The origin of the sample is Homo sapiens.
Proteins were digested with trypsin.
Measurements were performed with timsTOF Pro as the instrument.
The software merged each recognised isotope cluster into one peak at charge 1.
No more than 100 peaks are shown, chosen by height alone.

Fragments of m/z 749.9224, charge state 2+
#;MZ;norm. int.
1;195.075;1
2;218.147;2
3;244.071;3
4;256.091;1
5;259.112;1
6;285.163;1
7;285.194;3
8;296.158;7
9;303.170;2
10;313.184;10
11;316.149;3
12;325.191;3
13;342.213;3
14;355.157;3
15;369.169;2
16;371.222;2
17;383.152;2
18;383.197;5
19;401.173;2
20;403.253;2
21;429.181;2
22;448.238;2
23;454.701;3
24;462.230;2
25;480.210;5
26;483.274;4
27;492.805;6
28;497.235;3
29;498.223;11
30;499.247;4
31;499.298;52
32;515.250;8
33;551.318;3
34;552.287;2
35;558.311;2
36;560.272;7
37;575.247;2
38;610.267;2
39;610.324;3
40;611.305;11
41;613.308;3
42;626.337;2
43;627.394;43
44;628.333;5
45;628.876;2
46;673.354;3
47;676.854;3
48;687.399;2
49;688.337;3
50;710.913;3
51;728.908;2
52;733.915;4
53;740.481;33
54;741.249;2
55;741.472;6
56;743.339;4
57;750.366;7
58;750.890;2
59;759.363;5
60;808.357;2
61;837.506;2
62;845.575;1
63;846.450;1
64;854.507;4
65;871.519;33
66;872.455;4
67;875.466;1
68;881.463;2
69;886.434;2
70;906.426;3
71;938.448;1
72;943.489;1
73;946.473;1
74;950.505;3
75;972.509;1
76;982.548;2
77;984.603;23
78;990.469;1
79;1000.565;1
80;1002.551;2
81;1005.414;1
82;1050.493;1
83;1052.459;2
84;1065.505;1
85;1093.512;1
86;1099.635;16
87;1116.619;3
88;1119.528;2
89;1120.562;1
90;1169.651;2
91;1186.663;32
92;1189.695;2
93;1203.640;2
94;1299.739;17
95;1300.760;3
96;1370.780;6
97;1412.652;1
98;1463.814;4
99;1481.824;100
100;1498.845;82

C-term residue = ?
Arginine, i.e. R.

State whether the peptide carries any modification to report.
The answer is no.

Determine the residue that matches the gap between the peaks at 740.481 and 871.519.
Observed difference: 131.038. Matching residue: methionine (M). Residue mass: 131.040.

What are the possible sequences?
  QALSDLMIKPVQR, 99%

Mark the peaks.
a3 (285.19), b3-NH3 (296.16), b3 (313.18), internal LSD (316.15), b4-NH3 (383.20), y8^2 (492.81), b5-H2O (497.24), b5-NH3 (498.22), y4 (499.30), b5 (515.25), b6-H2O (610.32), b6-NH3 (611.31), y5 (627.39), b6 (628.33), y6 (740.48), b7 (759.36), y7-NH3 (854.51), y7 (871.52), b8 (872.46), b9-H2O (982.55), y8 (984.60), b9 (1000.57), y9 (1099.64), y10-NH3 (1169.65), y10 (1186.66), y11 (1299.74), y12 (1370.78), prec (1498.85)